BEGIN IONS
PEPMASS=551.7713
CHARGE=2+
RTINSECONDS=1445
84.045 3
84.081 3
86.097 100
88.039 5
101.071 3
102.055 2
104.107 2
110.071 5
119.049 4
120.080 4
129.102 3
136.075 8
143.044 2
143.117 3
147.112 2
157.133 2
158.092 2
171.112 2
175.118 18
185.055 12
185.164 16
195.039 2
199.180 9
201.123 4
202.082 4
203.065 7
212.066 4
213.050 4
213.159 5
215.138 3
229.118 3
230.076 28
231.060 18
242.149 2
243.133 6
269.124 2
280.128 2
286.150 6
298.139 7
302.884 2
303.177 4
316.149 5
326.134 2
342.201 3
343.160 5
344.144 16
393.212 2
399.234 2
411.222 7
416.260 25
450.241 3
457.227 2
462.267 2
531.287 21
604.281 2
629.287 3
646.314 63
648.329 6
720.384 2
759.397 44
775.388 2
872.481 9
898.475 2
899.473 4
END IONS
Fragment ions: 175.118 y_1 +R, 303.177 y_2 +Q, 416.260 y_3 +L, 531.287 y_4 +D, 646.314 y_5 +D, 759.397 y_6 +I, 872.481 y_7 +L, 231.060 b_2 +DN(deam), 344.144 b_3 +L, 457.227 b_4 +I, 158.092 y_1-NH3, 286.150 y_2-NH3, 399.234 y_3-NH3, 629.287 y_5-NH3, 213.050 b_2-H2O, 326.134 b_3-H2O, 88.039 a_1, 203.065 a_2, 316.149 a_3, 201.123 internal N(deam)L-CO, 229.118 internal N(deam)L, 242.149 internal LQ, 342.201 internal N(deam)LI, 84.045 immonium Q-NH3, 86.097 immonium L/I, 101.071 immonium Q
Best match: DN(deam)LIDDLQR (0.98)
Modifications: deamidation on N2; Chemical formula: C45H75N13O19; Explained intensity: 68%; Bonds covered: 7 of 8; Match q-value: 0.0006; Neutral mass: 1101.528 Da

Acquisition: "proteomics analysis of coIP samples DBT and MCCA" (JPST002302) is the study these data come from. The sample was sourced from Mus musculus. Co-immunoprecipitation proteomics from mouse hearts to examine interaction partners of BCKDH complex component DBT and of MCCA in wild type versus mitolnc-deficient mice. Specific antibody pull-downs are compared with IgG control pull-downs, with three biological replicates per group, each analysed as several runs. Experimental condition: genotype: wild type; treatment: anti-MCCA antibody pull-down. The digesting enzyme was trypsin. MS2 spectra: HCD, acquired on Q Exactive.